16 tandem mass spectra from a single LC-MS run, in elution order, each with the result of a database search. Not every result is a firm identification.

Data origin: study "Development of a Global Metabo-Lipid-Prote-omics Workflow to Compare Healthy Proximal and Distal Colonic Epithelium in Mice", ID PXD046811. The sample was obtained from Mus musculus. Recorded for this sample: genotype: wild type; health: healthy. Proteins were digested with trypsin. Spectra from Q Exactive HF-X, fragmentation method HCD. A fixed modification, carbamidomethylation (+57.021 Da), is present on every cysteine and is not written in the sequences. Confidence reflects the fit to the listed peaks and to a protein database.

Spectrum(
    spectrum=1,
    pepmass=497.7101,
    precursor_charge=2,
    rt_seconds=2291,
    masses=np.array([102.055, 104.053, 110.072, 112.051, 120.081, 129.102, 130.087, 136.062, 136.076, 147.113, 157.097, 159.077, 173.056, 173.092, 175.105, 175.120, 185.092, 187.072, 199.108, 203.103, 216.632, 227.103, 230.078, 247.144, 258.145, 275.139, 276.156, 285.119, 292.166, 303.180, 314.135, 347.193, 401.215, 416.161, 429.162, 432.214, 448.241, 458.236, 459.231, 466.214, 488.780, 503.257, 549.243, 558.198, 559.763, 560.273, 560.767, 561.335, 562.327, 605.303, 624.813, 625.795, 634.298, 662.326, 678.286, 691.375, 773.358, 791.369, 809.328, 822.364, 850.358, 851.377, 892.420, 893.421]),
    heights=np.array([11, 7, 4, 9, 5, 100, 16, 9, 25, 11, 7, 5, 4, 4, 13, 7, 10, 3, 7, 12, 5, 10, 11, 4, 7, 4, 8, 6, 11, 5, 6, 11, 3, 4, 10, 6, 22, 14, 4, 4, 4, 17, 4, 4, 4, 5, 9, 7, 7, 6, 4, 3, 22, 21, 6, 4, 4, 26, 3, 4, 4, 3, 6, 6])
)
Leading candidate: N[+0.9840]GGMMAEGAR
Certainty: fairly confident, 90%
Chemical formula: C37H63N13O15S2
Share of listed intensity explained: 16%
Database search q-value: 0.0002
Peak annotations:
imm(E): 102.06
imm(M): 104.05
b2: 173.06
y1: 175.12
b3: 230.08
y3: 303.18
y4: 432.21
y5: 503.26
y6: 634.30
y8: 822.36

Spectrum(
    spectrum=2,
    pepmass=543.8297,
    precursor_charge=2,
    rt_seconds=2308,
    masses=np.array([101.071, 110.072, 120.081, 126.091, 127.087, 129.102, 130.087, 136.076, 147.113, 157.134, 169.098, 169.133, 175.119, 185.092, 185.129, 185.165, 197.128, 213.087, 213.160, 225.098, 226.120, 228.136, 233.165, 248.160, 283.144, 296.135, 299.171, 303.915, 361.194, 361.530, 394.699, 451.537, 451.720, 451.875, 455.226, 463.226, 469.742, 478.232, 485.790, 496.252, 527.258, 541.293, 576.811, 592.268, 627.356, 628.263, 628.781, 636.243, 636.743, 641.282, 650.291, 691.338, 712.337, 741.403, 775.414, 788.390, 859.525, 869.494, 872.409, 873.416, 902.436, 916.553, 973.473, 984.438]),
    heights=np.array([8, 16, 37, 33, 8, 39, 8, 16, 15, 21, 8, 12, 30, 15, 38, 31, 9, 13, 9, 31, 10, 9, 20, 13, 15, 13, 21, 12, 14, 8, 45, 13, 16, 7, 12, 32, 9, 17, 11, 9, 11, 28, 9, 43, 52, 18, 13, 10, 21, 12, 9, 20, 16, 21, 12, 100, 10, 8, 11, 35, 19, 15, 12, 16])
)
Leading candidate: AVGANTIVLTK
Certainty: fairly confident, 90%
Chemical formula: C48H87N13O15
Share of listed intensity explained: 11%
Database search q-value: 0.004
Peak annotations:
y1-H2O: 129.10
y1-NH3: 130.09
y1: 147.11
b3: 228.14
y2: 248.16
b4: 299.17
b6-H2O: 496.25
y8: 859.53
y9: 916.55

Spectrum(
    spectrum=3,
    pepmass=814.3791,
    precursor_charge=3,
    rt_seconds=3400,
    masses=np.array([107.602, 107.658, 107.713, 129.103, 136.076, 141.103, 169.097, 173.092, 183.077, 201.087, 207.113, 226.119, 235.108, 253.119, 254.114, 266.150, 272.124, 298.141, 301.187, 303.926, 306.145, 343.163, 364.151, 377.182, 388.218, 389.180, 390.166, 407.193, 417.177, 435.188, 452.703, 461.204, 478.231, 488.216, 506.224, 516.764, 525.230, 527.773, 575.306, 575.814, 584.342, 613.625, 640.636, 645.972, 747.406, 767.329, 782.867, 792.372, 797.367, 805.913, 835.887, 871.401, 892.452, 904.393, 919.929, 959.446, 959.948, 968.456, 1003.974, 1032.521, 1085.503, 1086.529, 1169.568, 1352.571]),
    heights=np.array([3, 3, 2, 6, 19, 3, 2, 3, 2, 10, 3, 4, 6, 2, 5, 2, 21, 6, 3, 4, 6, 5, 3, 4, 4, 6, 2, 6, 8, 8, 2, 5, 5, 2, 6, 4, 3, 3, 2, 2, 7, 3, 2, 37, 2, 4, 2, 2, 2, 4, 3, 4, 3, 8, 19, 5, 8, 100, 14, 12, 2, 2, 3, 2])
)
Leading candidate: EAAYAPPASGNQN[+0.9840]HPGMYPVSGPK
Certainty: tentative, 45%
Alternatives: EAAYAPPASGN[+0.9840]QNHPGMYPVSGPK (tentative, 45%); EAAYAPPASGNQ[+0.9840]NHPGMYPVSGPK (doubtful, 5%)
Too few site-determining ions to place the modification firmly.
Peak annotations under the best match:
y1-H2O: 129.10
imm(Y): 136.08
int. AP-CO: 141.10
int. AP: 169.10
a2: 173.09
b2-H2O: 183.08
b2: 201.09
int. AY-CO: 207.11
int. AY: 235.11
b3-H2O: 254.11
int. APP: 266.15
b3: 272.12
y3: 301.19
int. AAY: 306.15
int. AAYA: 377.18
y4: 388.22
a4: 407.19
b4-H2O: 417.18
b4: 435.19
a5: 478.23
b5-H2O: 488.22
b5: 506.22
y10^2+: 516.76
y6: 584.34
y7: 747.41
y15^2+: 792.37
y16^2+: 835.89
y17^2+: 871.40
y18^2+: 919.93
y19-H2O^2+: 959.45
y19-NH3^2+: 959.95
y19^2+: 968.46
y20^2+: 1003.97
y10: 1032.52
y21^2+: 1085.50
y11: 1169.57

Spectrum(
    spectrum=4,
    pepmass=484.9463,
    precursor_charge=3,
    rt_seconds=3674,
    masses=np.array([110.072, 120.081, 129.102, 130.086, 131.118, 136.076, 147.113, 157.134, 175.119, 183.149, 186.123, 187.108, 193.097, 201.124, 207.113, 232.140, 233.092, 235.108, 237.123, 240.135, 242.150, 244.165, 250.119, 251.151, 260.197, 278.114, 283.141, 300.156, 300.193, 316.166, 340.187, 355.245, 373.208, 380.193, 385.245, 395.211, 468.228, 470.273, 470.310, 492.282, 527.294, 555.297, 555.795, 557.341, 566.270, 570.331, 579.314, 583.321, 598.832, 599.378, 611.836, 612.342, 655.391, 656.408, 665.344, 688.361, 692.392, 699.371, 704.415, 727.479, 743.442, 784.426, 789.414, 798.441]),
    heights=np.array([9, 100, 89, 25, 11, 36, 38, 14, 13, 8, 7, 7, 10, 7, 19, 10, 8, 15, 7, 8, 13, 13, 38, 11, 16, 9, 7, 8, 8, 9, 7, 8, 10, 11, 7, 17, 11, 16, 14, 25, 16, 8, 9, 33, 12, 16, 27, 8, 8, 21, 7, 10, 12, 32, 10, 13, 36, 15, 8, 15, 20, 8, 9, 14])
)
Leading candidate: RVVN[+0.9840]GKVEYFLK
Certainty: fairly confident, 90%
Chemical formula: C68H109N17O18
Share of listed intensity explained: 40%
Peak annotations:
b2-NH3^2+: 120.08
y1-H2O: 129.10
y1-NH3: 130.09
imm(Y): 136.08
y1: 147.11
y2: 260.20
b3: 355.25
b4: 470.27
y8^2+: 492.28
b5: 527.29
y4: 570.33
b6: 655.39
y5: 699.37
y6: 798.44

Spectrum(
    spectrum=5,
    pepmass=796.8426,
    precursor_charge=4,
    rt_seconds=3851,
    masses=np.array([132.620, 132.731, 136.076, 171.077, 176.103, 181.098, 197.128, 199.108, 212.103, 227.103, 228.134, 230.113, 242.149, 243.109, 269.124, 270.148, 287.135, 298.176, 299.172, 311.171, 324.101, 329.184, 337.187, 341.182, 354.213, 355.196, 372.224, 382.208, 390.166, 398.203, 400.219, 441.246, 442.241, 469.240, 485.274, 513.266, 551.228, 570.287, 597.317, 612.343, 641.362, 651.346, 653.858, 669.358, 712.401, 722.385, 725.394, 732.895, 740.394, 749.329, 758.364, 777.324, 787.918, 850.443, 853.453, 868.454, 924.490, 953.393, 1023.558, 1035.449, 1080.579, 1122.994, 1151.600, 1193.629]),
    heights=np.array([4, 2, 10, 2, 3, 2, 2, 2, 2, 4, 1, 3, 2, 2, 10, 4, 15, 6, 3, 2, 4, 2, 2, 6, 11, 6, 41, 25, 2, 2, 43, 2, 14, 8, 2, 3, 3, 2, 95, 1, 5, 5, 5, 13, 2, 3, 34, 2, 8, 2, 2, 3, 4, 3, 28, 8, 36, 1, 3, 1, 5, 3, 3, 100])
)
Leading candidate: YCLNPEYPELSEPTHNHHPHN[+0.9840]YYNSA
Certainty: doubtful, 20%
Alternatives: YCLNPEYPELSEPTHN[+0.9840]HHPHNYYNSA (doubtful, 20%); YCLNPEYPELSEPTHNHHPHNYYN[+0.9840]SA (doubtful, 15%)
Too few site-determining ions to place the modification firmly.
Peak annotations under the best match:
imm(Y): 136.08
b2: 324.10
b4: 551.23
a6: 749.33
b6: 777.32
y16^2+: 953.39
y19^2+: 1122.99

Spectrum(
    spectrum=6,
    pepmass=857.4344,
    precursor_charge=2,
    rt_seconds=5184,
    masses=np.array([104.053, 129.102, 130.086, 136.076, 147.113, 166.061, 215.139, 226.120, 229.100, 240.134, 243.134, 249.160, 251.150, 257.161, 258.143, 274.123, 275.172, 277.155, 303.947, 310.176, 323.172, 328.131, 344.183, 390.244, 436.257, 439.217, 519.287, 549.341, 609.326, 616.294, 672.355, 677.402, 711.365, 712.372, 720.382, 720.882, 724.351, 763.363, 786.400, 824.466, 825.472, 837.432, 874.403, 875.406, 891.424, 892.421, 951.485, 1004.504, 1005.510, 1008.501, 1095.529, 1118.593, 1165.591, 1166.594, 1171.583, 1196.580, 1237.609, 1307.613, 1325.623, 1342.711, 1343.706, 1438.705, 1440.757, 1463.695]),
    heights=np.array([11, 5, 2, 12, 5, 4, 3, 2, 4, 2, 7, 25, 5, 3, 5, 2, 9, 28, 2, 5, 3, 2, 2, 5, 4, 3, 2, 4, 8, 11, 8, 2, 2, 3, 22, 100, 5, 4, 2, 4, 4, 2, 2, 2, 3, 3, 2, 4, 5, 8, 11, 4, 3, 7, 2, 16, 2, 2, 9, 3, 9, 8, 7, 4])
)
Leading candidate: AAMPPQIIQ[+0.9840]FPEDQK
Certainty: fairly confident, 90%
Chemical formula: C77H120N18O24S
Share of listed intensity explained: 50%
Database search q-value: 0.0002
Peak annotations:
imm(M): 104.05
y1-H2O: 129.10
y1-NH3: 130.09
y1: 147.11
int. IQ[+0.9840]-CO: 215.14
int. PQ: 226.12
int. MP: 229.10
int. IQ[+0.9840]: 243.13
y2-H2O: 257.16
y2-NH3: 258.14
b3: 274.12
y2: 275.17
int. PPQ: 323.17
int. PPQI: 436.26
int. PPQII: 549.34
y5: 616.29
y11^2+: 672.36
y12-NH3^2+: 712.37
y12^2+: 720.88
y6: 763.36
y13^2+: 786.40
y7-H2O: 874.40
y7: 892.42
b9: 951.49
y8: 1005.51
y9: 1118.59
b12-NH3: 1307.61
y11: 1343.71
y12: 1440.76

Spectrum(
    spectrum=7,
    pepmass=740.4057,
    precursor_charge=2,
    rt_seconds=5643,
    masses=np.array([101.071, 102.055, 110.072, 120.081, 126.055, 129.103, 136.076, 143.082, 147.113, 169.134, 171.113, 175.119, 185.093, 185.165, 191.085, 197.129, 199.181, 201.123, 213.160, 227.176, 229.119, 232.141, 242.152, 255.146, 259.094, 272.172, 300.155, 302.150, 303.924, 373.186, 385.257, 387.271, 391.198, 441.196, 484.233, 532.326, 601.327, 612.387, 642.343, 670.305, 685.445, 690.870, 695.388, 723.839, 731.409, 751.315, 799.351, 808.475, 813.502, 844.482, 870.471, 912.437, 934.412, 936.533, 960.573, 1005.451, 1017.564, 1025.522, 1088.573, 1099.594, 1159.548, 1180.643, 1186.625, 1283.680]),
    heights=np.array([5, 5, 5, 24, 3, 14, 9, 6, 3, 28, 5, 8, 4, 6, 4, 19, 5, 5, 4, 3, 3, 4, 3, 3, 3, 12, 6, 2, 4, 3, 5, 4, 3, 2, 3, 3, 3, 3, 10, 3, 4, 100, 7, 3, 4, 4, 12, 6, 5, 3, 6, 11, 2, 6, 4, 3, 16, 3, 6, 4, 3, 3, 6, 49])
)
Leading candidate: VPPSYQLYFIPR
Certainty: fairly confident, 90%
Chemical formula: C73H106N16O17
Share of listed intensity explained: 60%
Peak annotations:
imm(Q): 101.07
imm(F): 120.08
imm(Y): 136.08
a2: 169.13
y1: 175.12
int. PS: 185.09
b2: 197.13
int. QL: 242.15
y2-NH3: 255.15
y2: 272.17
y3: 385.26
y4: 532.33
y10^2+: 642.34
y11^2+: 690.87
y5: 695.39
y6: 808.48
y7: 936.53
y8: 1099.59
y9: 1186.63
y10: 1283.68

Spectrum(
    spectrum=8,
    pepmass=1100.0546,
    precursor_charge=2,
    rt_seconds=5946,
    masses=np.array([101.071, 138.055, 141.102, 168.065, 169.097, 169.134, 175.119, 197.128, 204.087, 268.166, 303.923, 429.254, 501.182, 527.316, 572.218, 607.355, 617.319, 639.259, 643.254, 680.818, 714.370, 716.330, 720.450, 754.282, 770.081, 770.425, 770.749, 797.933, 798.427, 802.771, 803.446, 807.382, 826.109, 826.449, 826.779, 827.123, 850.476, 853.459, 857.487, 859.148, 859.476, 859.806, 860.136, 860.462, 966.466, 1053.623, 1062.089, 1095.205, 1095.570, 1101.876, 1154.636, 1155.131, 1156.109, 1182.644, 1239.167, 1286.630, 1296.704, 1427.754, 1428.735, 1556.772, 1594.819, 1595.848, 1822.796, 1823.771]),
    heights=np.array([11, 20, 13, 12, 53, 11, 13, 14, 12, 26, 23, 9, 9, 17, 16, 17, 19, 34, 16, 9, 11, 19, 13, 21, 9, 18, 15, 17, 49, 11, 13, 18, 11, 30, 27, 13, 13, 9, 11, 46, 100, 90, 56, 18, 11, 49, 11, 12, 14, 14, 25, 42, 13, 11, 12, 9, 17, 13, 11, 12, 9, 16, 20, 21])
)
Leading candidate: EEAVTIEMNEPVHLTFALR
Certainty: confident, 99%
Chemical formula: C97H155N25O31S
Share of listed intensity explained: 16%
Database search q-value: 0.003
Peak annotations:
y1: 175.12
y9^2+: 527.32
y5: 607.36
y12^2+: 714.37
y6: 720.45
y14-H2O^2+: 826.45
y7: 857.49
y9: 1053.62
y10: 1182.64
y11: 1296.70
y12: 1427.75
y13: 1556.77

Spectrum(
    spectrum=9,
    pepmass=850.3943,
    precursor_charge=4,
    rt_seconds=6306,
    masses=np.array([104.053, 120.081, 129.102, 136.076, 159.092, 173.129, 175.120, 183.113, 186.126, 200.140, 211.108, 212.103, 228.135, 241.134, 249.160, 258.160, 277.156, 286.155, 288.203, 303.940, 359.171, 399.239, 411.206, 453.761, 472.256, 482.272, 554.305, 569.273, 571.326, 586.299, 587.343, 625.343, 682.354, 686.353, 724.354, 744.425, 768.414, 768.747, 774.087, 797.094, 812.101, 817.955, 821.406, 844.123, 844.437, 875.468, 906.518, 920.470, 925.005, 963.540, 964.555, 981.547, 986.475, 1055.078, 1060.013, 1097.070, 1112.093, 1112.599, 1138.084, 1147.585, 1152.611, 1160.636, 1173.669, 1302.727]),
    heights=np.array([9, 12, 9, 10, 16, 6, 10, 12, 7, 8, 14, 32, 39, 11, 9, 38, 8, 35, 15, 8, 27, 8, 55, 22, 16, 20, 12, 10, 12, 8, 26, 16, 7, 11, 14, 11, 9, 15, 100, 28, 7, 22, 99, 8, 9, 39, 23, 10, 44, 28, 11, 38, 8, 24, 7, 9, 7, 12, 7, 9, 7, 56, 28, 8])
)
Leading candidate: WVIYTTEMN[+0.9840]GKNTFWDVDGSMVPPEWHR at M+2
Certainty: tentative, 45%
Alternatives: WVIYTTEMNGKN[+0.9840]TFWDVDGSMVPPEWHR at M+2 (doubtful, 10%)
Peak annotations under the best match:
imm(M): 104.05
imm(F): 120.08
imm(Y): 136.08
imm(W): 159.09
y1: 175.12
a2: 258.16
b2: 286.16
b3: 399.24
y6^2+: 411.21
y5: 724.35
y6: 821.41
y7: 920.47

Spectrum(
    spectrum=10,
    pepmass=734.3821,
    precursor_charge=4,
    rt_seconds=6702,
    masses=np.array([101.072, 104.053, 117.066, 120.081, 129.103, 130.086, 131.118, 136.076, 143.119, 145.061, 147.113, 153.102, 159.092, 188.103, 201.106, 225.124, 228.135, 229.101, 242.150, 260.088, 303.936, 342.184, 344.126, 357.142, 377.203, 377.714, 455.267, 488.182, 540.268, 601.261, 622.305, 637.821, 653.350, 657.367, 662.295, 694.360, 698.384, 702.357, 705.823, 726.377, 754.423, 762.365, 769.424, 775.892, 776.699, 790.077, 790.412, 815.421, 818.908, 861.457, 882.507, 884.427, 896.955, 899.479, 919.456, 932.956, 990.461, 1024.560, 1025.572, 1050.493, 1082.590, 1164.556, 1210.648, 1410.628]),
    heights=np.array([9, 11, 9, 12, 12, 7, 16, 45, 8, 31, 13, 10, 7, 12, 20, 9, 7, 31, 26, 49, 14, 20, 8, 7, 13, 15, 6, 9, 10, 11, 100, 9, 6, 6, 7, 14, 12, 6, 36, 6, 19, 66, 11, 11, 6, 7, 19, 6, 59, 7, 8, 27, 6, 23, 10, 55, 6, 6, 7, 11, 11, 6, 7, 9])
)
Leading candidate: no confident match

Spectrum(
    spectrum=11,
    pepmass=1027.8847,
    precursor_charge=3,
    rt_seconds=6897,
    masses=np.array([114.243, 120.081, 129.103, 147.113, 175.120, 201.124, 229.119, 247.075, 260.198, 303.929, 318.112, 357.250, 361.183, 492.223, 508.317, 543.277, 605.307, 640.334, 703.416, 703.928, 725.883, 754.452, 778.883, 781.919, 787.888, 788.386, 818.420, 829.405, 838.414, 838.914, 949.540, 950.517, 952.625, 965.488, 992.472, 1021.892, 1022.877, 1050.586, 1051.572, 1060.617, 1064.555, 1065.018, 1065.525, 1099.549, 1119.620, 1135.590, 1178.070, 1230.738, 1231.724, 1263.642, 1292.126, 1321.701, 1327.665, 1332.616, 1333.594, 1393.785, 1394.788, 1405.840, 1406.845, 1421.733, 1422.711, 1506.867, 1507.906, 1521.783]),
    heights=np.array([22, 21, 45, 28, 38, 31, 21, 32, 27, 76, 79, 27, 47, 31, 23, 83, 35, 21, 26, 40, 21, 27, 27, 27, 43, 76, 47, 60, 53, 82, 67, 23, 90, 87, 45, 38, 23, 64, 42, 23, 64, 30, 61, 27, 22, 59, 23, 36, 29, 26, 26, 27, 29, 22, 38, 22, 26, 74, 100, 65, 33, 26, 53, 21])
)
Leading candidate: DLDELSRYPEDKITPEN[+0.9840]LPQILLQLK
Certainty: leaning, 75%
Alternatives: DLDELSRYPEDKITPENLPQILLQLK at M+1 (doubtful, 5%)
The 1 Da shift has two readings: isotope or deamidation.
Peak annotations under the best match:
y1-H2O: 129.10
y1: 147.11
a2: 201.12
b2: 229.12
y2: 260.20
y12^2+: 703.93
y13^2+: 754.45
b13-H2O^2+: 778.88
b13^2+: 787.89
b13^2+ iso1: 788.39
b7: 829.41
b14^2+: 838.41
b14^2+ iso1: 838.91
y8: 952.63
b8: 992.47
prec-H2O^3+: 1021.89
b18^2+: 1065.53
b20^2+: 1178.07
b11: 1333.59
y12: 1406.85

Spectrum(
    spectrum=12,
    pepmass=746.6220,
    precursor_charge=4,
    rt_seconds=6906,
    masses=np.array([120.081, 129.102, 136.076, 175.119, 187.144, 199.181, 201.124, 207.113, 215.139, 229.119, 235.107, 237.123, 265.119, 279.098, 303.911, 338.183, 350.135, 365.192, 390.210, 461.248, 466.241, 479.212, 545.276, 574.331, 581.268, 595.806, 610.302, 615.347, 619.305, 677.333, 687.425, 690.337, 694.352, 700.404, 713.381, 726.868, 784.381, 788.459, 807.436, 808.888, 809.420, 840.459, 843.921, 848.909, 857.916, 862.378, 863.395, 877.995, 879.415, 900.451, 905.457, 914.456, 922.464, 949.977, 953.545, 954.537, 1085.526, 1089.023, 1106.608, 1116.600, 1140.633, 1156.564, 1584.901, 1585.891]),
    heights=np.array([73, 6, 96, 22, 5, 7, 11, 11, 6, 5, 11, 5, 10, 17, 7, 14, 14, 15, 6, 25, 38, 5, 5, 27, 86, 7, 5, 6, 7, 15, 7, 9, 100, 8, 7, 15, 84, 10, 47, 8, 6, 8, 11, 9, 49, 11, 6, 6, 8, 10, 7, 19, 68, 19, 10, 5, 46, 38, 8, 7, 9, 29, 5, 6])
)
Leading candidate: RPW[+31.9898]FAGDKVTYVDFLAYDILDQYR
Certainty: fairly confident, 85%
Chemical formula: C140H199N33O40
Share of listed intensity explained: 79%
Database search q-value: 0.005
Peak annotations:
imm(F): 120.08
imm(Y): 136.08
y1: 175.12
int. VT: 201.12
int. AY-CO: 207.11
int. DI: 229.12
int. AY: 235.11
int. TY-CO: 237.12
int. TY: 265.12
int. YD: 279.10
y2: 338.18
int. AYD: 350.14
y3: 466.24
int. TYVD: 479.21
b9^2+: 545.28
y4: 581.27
b10^2+: 595.81
b4: 619.31
b11^2+: 677.33
b5: 690.34
y5: 694.35
b12^2+: 726.87
b13^2+: 784.38
y6: 807.44
b14-H2O^2+: 848.91
b14^2+: 857.92
b7: 862.38
b15-H2O^2+: 905.46
b15^2+: 914.46
y7: 922.46
b16^2+: 949.98
y8: 1085.53
b18^2+: 1089.02
y9: 1156.56

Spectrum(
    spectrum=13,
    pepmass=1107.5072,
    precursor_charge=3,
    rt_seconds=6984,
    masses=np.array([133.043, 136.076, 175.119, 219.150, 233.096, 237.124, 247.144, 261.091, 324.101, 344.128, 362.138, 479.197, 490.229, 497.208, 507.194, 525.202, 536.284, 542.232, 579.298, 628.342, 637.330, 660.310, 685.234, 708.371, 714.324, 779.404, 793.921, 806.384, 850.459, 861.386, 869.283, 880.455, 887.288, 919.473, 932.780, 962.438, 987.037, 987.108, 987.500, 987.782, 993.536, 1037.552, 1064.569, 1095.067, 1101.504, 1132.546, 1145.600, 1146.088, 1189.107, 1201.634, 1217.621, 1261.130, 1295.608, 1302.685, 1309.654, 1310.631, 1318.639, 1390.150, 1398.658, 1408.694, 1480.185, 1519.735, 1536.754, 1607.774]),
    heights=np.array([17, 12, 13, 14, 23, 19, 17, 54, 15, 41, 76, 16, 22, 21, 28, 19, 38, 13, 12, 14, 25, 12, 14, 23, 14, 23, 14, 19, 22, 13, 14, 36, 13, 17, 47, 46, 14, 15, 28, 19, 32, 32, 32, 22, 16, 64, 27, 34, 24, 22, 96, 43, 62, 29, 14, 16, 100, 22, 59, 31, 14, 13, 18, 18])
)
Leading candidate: METYCN[+0.9840]SGSTDTSSVINAVTHALTAATPYTR
Certainty: confident, 99%
Chemical formula: C138H218N38O53S2
Share of listed intensity explained: 65%
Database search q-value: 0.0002
Peak annotations:
imm(C(cam)): 133.04
imm(Y): 136.08
y1: 175.12
a2: 233.10
b2: 261.09
int. YC: 324.10
b3-H2O: 344.13
b3: 362.14
a4: 497.21
b4-H2O: 507.19
b4: 525.20
y4: 536.28
y5: 637.33
b5: 685.23
y6: 708.37
y7: 779.40
y15^2+: 793.92
y16^2+: 850.46
b7-H2O: 869.28
y8: 880.46
b7: 887.29
y19^2+: 987.04
y9: 993.54
y20^2+: 1037.55
y10: 1064.57
y21^2+: 1095.07
prec-H2O^3+: 1101.50
y22^2+: 1145.60
y23^2+: 1189.11
y11: 1201.63
y24^2+: 1217.62
y25^2+: 1261.13
y12: 1302.69
y26-H2O^2+: 1309.65
y26^2+: 1318.64
y27-NH3^2+: 1390.15
y27^2+: 1398.66
y28^2+: 1480.19

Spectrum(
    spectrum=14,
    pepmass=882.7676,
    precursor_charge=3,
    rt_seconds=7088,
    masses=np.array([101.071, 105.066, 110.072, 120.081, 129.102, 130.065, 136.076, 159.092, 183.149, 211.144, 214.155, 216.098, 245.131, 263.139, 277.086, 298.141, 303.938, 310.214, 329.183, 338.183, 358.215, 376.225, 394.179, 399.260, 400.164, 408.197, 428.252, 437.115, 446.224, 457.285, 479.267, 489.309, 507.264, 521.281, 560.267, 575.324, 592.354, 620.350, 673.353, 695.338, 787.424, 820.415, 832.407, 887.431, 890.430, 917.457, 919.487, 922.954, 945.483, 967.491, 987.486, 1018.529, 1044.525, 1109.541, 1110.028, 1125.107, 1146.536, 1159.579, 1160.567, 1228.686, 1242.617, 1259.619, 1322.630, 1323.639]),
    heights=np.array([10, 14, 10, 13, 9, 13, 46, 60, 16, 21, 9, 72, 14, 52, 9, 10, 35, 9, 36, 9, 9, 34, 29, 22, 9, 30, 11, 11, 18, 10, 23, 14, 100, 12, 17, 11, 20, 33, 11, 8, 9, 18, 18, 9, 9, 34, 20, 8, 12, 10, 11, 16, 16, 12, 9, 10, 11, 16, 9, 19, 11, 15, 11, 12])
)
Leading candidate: unassigned

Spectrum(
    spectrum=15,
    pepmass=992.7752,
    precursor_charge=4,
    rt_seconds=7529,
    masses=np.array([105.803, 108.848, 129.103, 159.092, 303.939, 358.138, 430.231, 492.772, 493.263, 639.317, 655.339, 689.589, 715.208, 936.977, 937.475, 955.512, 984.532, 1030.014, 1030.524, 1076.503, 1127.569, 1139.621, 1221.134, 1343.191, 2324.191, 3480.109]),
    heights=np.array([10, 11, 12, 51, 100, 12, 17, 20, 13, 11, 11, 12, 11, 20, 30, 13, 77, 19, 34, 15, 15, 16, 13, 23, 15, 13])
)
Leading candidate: KNTPFLYDLVMTHALQWPSLTVQ[+0.9840]WLPEVTKPEGK
Certainty: tentative, 45%
Alternatives: KN[+0.9840]TPFLYDLVMTHALQWPSLTVQWLPEVTKPEGK (doubtful, 10%)
Too few site-determining ions to place the modification firmly.
Peak annotations under the best match:
y1-H2O: 129.10
imm(W): 159.09
y4: 430.23
y9^2+: 492.77
b16^2+: 936.98
b16^2+ iso1: 937.48
y17^2+: 955.51
y9: 984.53
b17^2+: 1030.01
b17^2+ iso1: 1030.52
y29^3+: 1127.57
b23^2+: 1343.19

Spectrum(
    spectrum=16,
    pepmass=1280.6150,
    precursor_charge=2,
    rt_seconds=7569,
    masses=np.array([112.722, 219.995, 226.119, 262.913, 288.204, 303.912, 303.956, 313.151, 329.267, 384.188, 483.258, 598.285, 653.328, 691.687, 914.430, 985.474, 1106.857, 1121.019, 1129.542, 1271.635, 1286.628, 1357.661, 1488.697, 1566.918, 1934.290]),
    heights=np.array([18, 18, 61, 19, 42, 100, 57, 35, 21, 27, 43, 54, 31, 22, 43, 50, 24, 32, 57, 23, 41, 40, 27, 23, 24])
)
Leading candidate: GMIPQSAVDTAMASTLANFYSDLR at M+1
Certainty: fairly confident, 90%
Chemical formula: C110H175N29O37S2
Share of listed intensity explained: 51%
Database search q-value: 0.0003
Peak annotations:
y2: 288.20
int. PQS: 313.15
int. PQSA: 384.19
int. PQSAVD: 598.29
y5: 653.33
y7: 914.43
y8: 985.47
y21-NH3^2+: 1121.02
y21^2+: 1129.54
y11: 1286.63
y12: 1357.66
y13: 1488.70